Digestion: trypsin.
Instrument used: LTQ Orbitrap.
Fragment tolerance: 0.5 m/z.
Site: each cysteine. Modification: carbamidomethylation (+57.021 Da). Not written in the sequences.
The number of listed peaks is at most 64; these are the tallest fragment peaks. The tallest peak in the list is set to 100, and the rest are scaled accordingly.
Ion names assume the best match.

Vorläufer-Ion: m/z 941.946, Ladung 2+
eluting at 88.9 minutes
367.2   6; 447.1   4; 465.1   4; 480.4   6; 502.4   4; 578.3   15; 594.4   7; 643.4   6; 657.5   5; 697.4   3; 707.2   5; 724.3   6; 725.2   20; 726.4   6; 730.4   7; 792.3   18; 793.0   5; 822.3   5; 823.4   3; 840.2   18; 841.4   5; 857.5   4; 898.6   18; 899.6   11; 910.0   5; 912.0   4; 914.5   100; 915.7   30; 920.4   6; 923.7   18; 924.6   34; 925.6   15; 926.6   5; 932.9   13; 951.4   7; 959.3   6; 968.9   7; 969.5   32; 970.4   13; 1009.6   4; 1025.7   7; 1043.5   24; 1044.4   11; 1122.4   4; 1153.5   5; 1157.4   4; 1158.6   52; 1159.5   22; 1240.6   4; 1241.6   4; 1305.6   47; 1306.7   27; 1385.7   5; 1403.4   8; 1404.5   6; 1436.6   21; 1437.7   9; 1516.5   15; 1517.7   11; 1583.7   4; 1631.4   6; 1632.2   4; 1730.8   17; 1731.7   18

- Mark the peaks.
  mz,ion
914.5,y8
1158.6,y10
1305.6,y11
969.5,b8
1306.7,y11 13C
1043.5,y9
1159.5,y10 13C
1436.6,y12
725.2,b6
840.2,b7
792.3,y13++
1731.7,b15 13C
1730.8,b15
578.3,b5
1516.5,b13
970.4,b8 13C
932.9,parent-H2O++
1044.4,y9 13C
1517.7,b13 13C
1437.7,y12 13C
1403.4,b12
1025.7,y9-H2O
730.4,y6
951.4,b8-H2O
643.4,y5
480.4,y4
367.2,y3
1404.5,b12 13C
726.4,b6 13C
1153.5,b10
822.3,b7-H2O
707.2,b6-H2O
1385.7,b12-H2O
841.4,b7 13C
447.1,b4
1583.7,y13
1240.6,b11
697.4,a6

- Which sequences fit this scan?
  ADIFMFDEPSSYLDVK(+6)
Confidence in the match: 0.99

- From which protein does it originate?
  ATP-binding cassette sub-family E member 1 (Abce1, P61222), residues 235 to 250.